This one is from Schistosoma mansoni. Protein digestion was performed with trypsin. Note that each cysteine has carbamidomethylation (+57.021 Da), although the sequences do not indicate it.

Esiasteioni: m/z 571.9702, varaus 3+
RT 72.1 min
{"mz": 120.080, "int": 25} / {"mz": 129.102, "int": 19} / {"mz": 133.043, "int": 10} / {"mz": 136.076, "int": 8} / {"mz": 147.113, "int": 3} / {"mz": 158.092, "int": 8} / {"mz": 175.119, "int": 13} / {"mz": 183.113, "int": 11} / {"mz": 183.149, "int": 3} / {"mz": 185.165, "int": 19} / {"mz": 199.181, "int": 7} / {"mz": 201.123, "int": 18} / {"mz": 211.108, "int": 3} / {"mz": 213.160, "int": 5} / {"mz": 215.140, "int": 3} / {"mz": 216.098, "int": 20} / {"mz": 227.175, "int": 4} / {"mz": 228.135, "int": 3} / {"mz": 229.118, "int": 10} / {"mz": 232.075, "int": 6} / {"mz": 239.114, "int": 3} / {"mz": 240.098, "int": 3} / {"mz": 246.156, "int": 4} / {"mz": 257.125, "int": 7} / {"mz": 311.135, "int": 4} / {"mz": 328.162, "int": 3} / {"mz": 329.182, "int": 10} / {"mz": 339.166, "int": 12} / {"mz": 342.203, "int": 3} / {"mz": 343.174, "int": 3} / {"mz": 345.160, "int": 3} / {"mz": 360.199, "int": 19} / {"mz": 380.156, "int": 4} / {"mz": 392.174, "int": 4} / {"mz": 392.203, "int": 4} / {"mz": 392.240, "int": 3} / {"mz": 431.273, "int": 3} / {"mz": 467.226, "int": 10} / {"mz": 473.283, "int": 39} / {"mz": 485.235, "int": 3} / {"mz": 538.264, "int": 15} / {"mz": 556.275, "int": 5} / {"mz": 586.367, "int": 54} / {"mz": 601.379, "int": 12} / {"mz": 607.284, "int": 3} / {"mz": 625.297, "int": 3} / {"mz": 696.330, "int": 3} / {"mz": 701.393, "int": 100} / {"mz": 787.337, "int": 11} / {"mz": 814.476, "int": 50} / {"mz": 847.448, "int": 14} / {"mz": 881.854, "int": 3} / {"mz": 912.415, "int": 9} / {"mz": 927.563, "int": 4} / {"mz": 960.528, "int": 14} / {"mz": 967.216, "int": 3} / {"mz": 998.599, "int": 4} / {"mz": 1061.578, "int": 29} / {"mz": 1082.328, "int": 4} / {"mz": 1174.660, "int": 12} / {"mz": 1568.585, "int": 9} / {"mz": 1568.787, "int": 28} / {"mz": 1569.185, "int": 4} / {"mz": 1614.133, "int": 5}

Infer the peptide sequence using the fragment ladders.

The precursor has m/z 571.9702 and charge 3+, which gives a neutral mass of 1712.889 Da.

The y series is read from the C-terminus and starts from water plus a proton (19.018):
y1 175.119: +156.101 = R
y2 246.156: +71.037 = A
y3 360.199: +114.043 = N
y4 473.283: +113.084 = L/I
y5 586.367: +113.084 = L/I
y6 701.393: +115.026 = D
y7 814.476: +113.083 = L/I
y8 927.563: +113.087 = L/I
y9 998.599: +71.036 = A
The last y ion falls 715.30 short of MH+, which corresponds to a stretch of undetermined residues

The b series is read from the N-terminus and starts from a proton (1.007):
b2 229.118: +228.111 = a gap that fits D + L/I, or E + V, or M + P (order open)
b4 485.235: +256.117 = perhaps Q + Q
b5 556.275: +71.040 = A
b7 787.337: +231.062 = a gap that fits A + C(+57.02) (order open)

The complement of y 998.599 lies 160.03 from b 556.275: C(+57.02)

Combined: <gap 228.111><gap 256.117>ACALLDLLNAR. These steps give only the mass of each gap. L stands for leucine or isoleucine, which have the same mass.

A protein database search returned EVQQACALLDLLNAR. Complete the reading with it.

- EV: calculated 228.111, observed 228.111
- QQ: calculated 256.117, observed 256.117
The whole peptide comes to 1712.888 Da, against 1712.889 measured.

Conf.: 99%
Annotated peaks:
- 701.393: y6
- 586.367: y5
- 814.476: y7
- 473.283: y4
- 360.199: y3
- 201.123: a2
- 538.264: b5-H2O
- 175.119: y1
- 339.166: b3-H2O
- 787.337: b7
- 133.043: imm(C(cam))
- 229.118: b2
- 467.226: b4-H2O
- 329.182: a3
- 158.092: y1-NH3
- 199.181: int(LL-CO)
- 257.125: int(QQ)
- 232.075: int(AC)
- 556.275: b5
- 927.563: y8
- 246.156: y2
- 998.599: y9
- 227.175: int(LL)
- 211.108: b2-H2O
- 328.162: int(QQA)
- 345.160: int(CAL)
- 228.135: int(VQ)
- 343.174: y3-NH3
- 342.203: int(LLD)
- 485.235: b4
Probably mixed in: IVSQLLTLMDGLKQR [z=3] - b2 213.160, y3 431.273, y5 601.379, y7 847.448, y8 960.528, y9 1061.578, y10 1174.660